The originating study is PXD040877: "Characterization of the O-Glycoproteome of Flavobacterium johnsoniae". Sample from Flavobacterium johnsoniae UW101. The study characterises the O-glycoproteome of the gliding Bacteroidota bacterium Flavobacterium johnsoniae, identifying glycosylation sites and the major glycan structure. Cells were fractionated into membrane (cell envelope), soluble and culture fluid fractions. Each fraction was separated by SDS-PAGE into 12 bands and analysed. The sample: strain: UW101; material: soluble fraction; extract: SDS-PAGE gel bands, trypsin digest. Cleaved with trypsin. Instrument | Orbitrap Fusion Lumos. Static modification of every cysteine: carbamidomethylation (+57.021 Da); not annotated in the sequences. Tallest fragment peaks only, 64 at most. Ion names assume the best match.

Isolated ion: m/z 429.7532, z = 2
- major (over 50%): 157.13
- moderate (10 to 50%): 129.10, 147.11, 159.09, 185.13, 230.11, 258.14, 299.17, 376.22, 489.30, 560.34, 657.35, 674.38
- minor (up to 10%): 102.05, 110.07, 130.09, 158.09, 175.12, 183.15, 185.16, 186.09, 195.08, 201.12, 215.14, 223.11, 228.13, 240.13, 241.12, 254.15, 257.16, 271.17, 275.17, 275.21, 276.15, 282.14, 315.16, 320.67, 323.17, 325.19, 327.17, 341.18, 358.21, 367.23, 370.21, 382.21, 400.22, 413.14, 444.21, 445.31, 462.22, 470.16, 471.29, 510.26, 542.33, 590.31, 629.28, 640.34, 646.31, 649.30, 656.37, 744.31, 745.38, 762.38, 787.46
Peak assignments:
147.11  y(1)+
275.17  y(2)+
376.22  y(3)+
489.30  y(4)+
560.34  y(5)+
674.38  y(6)+
787.46  y(7)+
185.13  b(2)+
299.17  b(3)+
370.21  b(4)+
129.10  y(1)-H2O+
130.09  y(1)-NH3+
257.16  y(2)-H2O+
258.14  y(2)-NH3+
358.21  y(3)-H2O+
471.29  y(4)-H2O+
542.33  y(5)-H2O+
656.37  y(6)-H2O+
657.35  y(6)-NH3+
282.14  b(3)-NH3+
157.13  a(2)+
271.17  a(3)+
158.09  internal NA-CO
186.09  internal NA
215.14  internal LT
228.13  internal IN
230.11  internal TQ
First choice: AINALTQK
Estimated probability: 99%
Molecular formula: C37H67N11O12
Calculated mass: 857.4971 Da
Error: -6.1 ppm
Intensity explained: 75%
Bond coverage: 7 of 7
Species: Flavobacterium johnsoniae
Observed mass: 857.492 Da
Order not fixed by the main ion series: none